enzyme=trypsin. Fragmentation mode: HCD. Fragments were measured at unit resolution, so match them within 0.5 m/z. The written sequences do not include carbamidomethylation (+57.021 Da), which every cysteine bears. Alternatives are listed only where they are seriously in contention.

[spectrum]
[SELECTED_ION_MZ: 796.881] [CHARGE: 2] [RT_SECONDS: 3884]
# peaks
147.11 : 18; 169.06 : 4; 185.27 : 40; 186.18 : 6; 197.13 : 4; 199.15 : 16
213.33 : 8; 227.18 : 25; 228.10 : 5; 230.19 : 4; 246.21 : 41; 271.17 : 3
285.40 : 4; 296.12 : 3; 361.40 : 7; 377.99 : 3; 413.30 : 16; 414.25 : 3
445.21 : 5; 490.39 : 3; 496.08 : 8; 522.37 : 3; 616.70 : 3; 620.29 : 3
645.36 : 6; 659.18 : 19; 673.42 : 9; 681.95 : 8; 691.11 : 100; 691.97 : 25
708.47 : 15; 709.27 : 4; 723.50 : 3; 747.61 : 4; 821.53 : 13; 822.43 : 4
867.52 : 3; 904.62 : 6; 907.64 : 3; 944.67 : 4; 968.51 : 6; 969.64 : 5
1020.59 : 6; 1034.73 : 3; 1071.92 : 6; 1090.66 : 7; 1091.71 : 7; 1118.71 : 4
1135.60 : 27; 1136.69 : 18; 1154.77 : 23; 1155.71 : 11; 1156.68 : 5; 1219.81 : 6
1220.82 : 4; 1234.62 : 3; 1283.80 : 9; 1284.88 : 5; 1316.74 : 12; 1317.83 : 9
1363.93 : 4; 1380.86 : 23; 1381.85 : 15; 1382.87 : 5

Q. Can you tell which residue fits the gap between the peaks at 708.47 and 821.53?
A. That is a gap of 113.06, so it matches leucine or isoleucine (L/I) (residue mass 113.08).

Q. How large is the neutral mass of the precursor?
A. Multiplying (m/z − 1.00728) by 2 gives a neutral mass of 1591.747 Da.

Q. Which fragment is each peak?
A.
y1	147.11
y2	246.21
y3	361.40
y4	490.39
y6	708.47
y7	821.53
y8	968.51
y10	1154.77
y11	1283.80
y12	1380.86
y12++	691.11
y13++	747.61
b2	213.33
b8-H2O	867.52
a2	185.27
a9	944.67
y6 isotope	709.27
y7 isotope	822.43
y8 isotope	969.64
y10 isotope	1155.71
y11 isotope	1284.88
y12 isotope	1381.85

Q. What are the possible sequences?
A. VIPEGEM[+15.9949]LSMEDVK (prob. 0.99)

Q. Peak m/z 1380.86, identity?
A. That's y12 at m/z 1380.86, in other words the last 12 residues (PEGEMLSMEDVK), charge 1+.

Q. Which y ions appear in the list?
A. y1, y2, y3, y4, y6, y7, y8, y10, y11, y12 and y13.

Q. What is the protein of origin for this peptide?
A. DNA-directed RNA polymerase subunit beta' (rpoC, Q9RVW0), residues 1178 to 1191.